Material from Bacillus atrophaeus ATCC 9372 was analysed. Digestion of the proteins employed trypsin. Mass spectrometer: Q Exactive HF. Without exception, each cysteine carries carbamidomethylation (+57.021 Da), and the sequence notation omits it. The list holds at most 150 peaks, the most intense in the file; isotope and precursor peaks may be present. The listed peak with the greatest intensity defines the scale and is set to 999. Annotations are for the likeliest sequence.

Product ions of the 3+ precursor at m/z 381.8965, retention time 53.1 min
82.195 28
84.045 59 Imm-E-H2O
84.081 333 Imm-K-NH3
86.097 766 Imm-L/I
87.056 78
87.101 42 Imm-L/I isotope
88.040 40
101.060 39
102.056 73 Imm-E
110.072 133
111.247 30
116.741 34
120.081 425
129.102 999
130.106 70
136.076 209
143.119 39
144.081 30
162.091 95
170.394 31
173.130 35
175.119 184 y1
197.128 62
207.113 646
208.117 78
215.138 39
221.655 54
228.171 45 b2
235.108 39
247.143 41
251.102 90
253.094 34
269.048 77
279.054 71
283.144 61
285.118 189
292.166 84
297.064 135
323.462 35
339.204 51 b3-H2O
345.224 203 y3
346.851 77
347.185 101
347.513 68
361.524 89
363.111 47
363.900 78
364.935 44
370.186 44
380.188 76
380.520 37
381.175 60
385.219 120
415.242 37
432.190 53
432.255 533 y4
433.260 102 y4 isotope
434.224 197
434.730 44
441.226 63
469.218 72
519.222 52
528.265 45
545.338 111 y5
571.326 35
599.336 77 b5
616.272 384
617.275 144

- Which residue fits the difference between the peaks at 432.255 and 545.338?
  The gap is 113.083, which matches leucine or isoleucine (L/I), residue mass 113.084.

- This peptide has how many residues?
  It has 10 residues.

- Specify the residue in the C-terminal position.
  Arginine, R.

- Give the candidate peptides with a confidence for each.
  VKEIEISGIR
Match probability: 99%
Could also be: none in contention

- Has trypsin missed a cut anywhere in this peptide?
  Number missed: 1, directly after K2.

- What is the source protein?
  Aminotransferase (BATR1942_04765, A0ABM5LVV6), residues 9 to 18.

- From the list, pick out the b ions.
  b2 and b5.

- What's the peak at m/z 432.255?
  m/z 432.255 is due to y4, that is, the last 4 residues (SGIR), charge 1+.